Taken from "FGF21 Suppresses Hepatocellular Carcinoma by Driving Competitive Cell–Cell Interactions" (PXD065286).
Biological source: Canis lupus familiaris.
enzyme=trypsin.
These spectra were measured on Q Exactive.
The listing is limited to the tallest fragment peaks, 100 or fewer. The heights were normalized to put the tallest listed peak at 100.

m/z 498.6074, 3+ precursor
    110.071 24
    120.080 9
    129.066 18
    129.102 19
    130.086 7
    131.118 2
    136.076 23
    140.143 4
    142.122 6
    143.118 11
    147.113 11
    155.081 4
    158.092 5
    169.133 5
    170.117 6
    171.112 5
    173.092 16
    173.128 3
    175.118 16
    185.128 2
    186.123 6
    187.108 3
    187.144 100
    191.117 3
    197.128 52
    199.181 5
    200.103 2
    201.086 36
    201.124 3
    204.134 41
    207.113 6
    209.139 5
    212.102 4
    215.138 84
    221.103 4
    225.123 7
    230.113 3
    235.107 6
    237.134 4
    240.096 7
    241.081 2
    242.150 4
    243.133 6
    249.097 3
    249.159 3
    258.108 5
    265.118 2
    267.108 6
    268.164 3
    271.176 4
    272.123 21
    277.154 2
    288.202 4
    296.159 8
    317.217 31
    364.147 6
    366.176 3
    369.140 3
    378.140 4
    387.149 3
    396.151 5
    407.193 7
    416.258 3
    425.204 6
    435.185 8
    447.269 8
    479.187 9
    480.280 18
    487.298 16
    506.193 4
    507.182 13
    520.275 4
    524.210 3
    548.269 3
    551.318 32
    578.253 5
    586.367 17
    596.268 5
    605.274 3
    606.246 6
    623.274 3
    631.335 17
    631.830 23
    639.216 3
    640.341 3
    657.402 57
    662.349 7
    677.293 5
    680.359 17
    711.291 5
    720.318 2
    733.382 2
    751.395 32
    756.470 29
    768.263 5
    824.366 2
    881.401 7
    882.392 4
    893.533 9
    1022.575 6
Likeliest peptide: TLQEEHVAVAQLR (prob. 0.99)
Elemental formula: C64H108N20O21
Error: +0.4 ppm
Matched intensity: 50%
Organism: Canis lupus
Matched peaks: {"175.12": "y1+", "288.20": "y2+", "416.26": "y3+", "487.30": "y4+", "586.37": "y5+", "657.40": "y6+", "756.47": "y7+", "893.53": "y8+", "447.27": "y8++", "1022.58": "y9+", "640.34": "y11++", "215.14": "b2+", "158.09": "y1-NH3+", "271.18": "y2-NH3+", "631.34": "y11-H2O++", "631.83": "y11-NH3++", "197.13": "b2-H2O+", "187.14": "a2+", "143.12": "internal VA-CO", "171.11": "internal VA", "200.10": "internal AQ", "209.14": "internal HV-CO", "230.11": "internal QE-CO", "237.13": "internal HV", "240.10": "internal QE-H2O", "242.15": "internal LQ", "249.10": "internal EH-H2O", "258.11": "internal QE", "267.11": "internal EH", "366.18": "internal EHV", "369.14": "internal QEE-H2O", "378.14": "internal EEH-H2O", "387.15": "internal QEE", "396.15": "internal EEH", "524.21": "internal QEEH", "110.07": "imm H"}
Looks chimeric with: EIAEAYLGK (2+, m/z 497.27): y1+ 147.11, y2+ 204.13, b2+ 243.13, y3+ 317.22, y4+ 480.28, y5+ 551.32, y6+ 680.36, y7+ 751.40